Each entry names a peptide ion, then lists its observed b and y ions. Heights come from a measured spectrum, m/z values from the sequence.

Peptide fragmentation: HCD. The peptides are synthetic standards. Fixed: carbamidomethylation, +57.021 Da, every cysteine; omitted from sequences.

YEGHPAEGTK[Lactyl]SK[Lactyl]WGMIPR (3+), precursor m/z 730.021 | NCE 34
m/z 175.119 (38) [y1], m/z 272.172 (52) [y2], m/z 385.256 (15) [y3], m/z 480.260 (3) [y7++], m/z 487.194 (20) [b4], m/z 516.296 (11) [y4], m/z 573.318 (85) [y5], m/z 655.283 (6) [b6], m/z 674.358 (4) [y10++], m/z 759.397 (100) [y6]
m/z 784.326 (8) [b7], m/z 836.884 (5) [b14++], m/z 841.348 (6) [b8], m/z 942.395 (11) [b9], m/z 959.513 (15) [y7], m/z 1046.545 (33) [y8], m/z 1142.511 (11) [b10], m/z 1229.543 (16) [b11], m/z 1429.659 (8) [b12]

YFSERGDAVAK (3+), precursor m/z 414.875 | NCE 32
m/z 147.113 (49) [y1], m/z 159.113 (1) [y3++], m/z 194.631 (1) [y4++], m/z 218.150 (33) [y2], m/z 311.139 (5) [b2], m/z 317.218 (4) [y3], m/z 358.706 (6) [y7++], m/z 388.255 (9) [y4], m/z 398.171 (1) [b3], m/z 423.227 (4) [y8++]
m/z 466.743 (100) [y9++], m/z 540.278 (79) [y10++], m/z 683.315 (1) [b5], m/z 740.336 (1) [b6], m/z 845.448 (1) [y8], m/z 855.363 (1) [b7], m/z 926.400 (1) [b8], m/z 932.480 (1) [y9], m/z 1025.469 (1) [b9]

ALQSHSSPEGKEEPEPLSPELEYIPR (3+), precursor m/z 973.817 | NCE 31
m/z 175.119 (36) [y1], m/z 185.128 (2) [b2], m/z 272.172 (35) [y2], m/z 313.187 (4) [b3], m/z 385.256 (10) [y3], m/z 460.248 (2) [y7++], m/z 469.222 (13) [b9++], m/z 508.774 (24) [y8++], m/z 548.319 (20) [y4], m/z 552.290 (7) [y9++]
m/z 626.302 (2) [b12++], m/z 657.359 (46) [y11++], m/z 677.362 (9) [y5], m/z 711.342 (3) [b7], m/z 770.406 (7) [y13++], m/z 790.446 (20) [y6], m/z 803.871 (2) [b15++], m/z 899.449 (6) [y15++], m/z 919.488 (18) [y7], m/z 937.437 (2) [b9]
m/z 952.455 (11) [b18++], m/z 1016.541 (100) [y8], m/z 1056.528 (1) [y18++], m/z 1103.573 (57) [y9], m/z 1105.055 (4) [y19++], m/z 1122.554 (2) [b11], m/z 1148.571 (2) [y20++], m/z 1216.657 (6) [y10], m/z 1260.616 (3) [y22++], m/z 1313.710 (52) [y11]
m/z 1380.639 (9) [b13], m/z 1424.704 (2) [y25++], m/z 1442.753 (8) [y12], m/z 1539.805 (29) [y13], m/z 1668.848 (1) [y14]

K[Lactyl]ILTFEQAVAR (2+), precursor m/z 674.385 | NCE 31
m/z 175.119 (51) [y1], m/z 246.156 (12) [y2], m/z 314.207 (41) [b2], m/z 337.185 (9) [y6++], m/z 345.224 (3) [y3], m/z 410.719 (1) [y7++], m/z 416.262 (8) [y4], m/z 427.292 (6) [b3], m/z 544.320 (27) [y5], m/z 574.327 (1) [y10++]
m/z 673.363 (20) [y6], m/z 820.431 (20) [y7], m/z 921.479 (57) [y8], m/z 1034.563 (100) [y9], m/z 1147.647 (8) [y10]

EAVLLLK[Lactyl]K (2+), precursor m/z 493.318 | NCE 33
m/z 147.113 (11) [y1], m/z 201.087 (57) [b2], m/z 287.202 (1) [y4++], m/z 300.155 (20) [b3], m/z 343.744 (3) [y5++], m/z 347.229 (92) [y2], m/z 413.239 (3) [b4], m/z 460.313 (94) [y3], m/z 573.397 (100) [y4], m/z 686.481 (78) [y5]
m/z 785.549 (22) [y6], m/z 856.587 (3) [y7]

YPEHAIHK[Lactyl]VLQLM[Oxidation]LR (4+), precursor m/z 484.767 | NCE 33
m/z 175.119 (48) [y1], m/z 261.123 (6) [b2], m/z 274.665 (4) [y4++], m/z 288.203 (49) [y2], m/z 350.179 (8) [b8+++], m/z 424.706 (7) [b7++], m/z 435.238 (54) [y3], m/z 524.764 (100) [b8++], m/z 548.323 (45) [y4], m/z 574.298 (53) [b9++]
m/z 630.840 (19) [b10++], m/z 676.381 (18) [y5], m/z 711.346 (11) [b6], m/z 789.465 (8) [y6], m/z 838.469 (4) [y13++], m/z 848.405 (25) [b7], m/z 888.534 (6) [y7], m/z 1048.521 (7) [b8], m/z 1147.589 (7) [b9], m/z 1260.674 (5) [b10]

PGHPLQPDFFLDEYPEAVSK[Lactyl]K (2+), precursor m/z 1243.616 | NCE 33
m/z 147.113 (24) [y1], m/z 292.140 (76) [b3], m/z 347.229 (28) [y2], m/z 434.261 (56) [y3], m/z 502.277 (33) [b5], m/z 604.366 (50) [y5], m/z 630.336 (65) [b6], m/z 830.462 (100) [y7], m/z 993.525 (26) [y8], m/z 1856.895 (24) [y15]